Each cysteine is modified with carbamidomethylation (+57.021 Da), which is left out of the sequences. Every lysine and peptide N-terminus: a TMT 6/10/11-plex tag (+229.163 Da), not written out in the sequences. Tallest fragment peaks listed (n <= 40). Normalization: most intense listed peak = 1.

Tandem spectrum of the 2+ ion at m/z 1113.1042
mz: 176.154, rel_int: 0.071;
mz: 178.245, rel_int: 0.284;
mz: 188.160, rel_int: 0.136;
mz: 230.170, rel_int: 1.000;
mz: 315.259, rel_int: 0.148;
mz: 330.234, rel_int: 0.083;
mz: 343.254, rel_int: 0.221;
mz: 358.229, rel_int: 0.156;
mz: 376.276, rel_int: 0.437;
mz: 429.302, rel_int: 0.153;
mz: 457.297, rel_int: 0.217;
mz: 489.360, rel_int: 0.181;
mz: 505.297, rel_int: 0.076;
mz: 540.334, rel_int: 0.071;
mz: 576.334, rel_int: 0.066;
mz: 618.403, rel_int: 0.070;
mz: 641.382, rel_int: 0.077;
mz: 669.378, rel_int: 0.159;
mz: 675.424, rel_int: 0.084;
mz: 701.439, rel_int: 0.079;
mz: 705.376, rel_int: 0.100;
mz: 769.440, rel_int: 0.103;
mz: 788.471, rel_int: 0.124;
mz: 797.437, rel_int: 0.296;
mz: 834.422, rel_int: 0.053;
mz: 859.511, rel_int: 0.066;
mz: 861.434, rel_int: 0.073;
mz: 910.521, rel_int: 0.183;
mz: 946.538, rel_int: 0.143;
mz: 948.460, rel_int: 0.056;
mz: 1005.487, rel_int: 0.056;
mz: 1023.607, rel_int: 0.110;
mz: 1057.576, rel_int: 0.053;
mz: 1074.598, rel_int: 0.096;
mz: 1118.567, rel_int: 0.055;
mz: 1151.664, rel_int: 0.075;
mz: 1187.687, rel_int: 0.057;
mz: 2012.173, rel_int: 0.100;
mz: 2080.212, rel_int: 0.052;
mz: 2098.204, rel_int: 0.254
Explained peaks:
y1 376.276
b1 358.229
b2 505.297
b3 576.334
b4 705.376
b5 834.422
b6 948.460
b7 1005.487
b8 1118.567
y2-H2O 429.302
a1 330.234
tag ion 230.170
Top hit: QFAEENGLLFLEASAK - good
PTMs: only the fixed ones; Chemical formula: C96[13C]8H163N21[15N]2O30; Theoretical neutral mass: 2224.2145 Da; Precursor error: -9.3 ppm; Cleavages seen: 9 of 15

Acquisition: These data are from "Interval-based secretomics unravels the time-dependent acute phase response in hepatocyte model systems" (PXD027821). Species sampled: Homo sapiens. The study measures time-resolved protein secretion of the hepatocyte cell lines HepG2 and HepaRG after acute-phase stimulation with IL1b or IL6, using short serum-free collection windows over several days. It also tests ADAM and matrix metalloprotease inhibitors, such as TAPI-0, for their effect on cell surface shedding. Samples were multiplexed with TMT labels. Sample conditions: material: secretome (cell culture supernatant). The proteins were cleaved with trypsin. Note that the instrument was Q Exactive.